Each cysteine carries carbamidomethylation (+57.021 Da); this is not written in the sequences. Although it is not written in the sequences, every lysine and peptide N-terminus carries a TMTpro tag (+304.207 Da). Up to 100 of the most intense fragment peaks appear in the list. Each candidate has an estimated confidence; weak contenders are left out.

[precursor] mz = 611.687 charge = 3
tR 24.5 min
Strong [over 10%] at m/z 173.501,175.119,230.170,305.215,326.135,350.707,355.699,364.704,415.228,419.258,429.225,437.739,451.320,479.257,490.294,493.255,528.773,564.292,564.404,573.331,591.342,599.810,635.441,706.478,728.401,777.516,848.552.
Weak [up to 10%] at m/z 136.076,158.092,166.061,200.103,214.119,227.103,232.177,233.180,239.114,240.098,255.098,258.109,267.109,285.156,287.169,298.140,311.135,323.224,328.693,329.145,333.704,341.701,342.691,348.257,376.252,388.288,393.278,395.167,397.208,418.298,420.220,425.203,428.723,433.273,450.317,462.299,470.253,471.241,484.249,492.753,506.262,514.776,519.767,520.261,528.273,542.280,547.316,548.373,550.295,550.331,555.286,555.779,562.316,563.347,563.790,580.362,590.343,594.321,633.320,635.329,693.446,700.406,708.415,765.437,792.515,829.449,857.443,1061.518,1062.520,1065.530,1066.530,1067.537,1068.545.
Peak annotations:
451.320 y1 +K
564.404 y2 +L
635.441 y3 +A
706.478 y4 +A
777.516 y5 +A
848.552 y6 +A
419.258 b1 +N
490.294 b2 +A
591.342 b3 +T
728.401 b4 +H
364.704 b4++
857.443 b5 +E
429.225 b5++
493.255 b6++ +Q
528.773 b7++ +A
564.292 b8++ +A
599.810 b9++ +A
635.329 b10++ +A
573.331 b3-H2O
355.699 b4-H2O++
420.220 b5-H2O++
484.249 b6-H2O++
519.767 b7-H2O++
520.261 b7-NH3++
555.286 b8-H2O++
555.779 b8-NH3++
462.299 a2
563.347 a3
700.406 a4
829.449 a5
200.103 int(QA)
214.119 int(AAA)
239.114 int(TH)
240.098 int(EQ-H2O)
258.109 int(EQ)
267.109 int(HE)
285.156 int(AAAA)
311.135 int(EQA-H2O)
329.145 int(EQA)
395.167 int(HEQ)
305.215 whole tag
Interpretation: NATHEQAAAALK
ID confidence: 0.99
Formula: C67[13C]14H135N19[15N]4O24
Share of listed intensity explained: 67%
Backbone bonds with an ion: 11 of 11
Protein: Disks large homolog 3 (Dlg3, Q62936)
Observed mass: 1832.039 Da
Residues whose order the peaks leave open: none

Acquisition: Sample: Rattus norvegicus. Sample details: material: whole brain. Proteolysis was carried out with trypsin. Spectra were acquired by HCD fragmentation; the instrument was Orbitrap Fusion.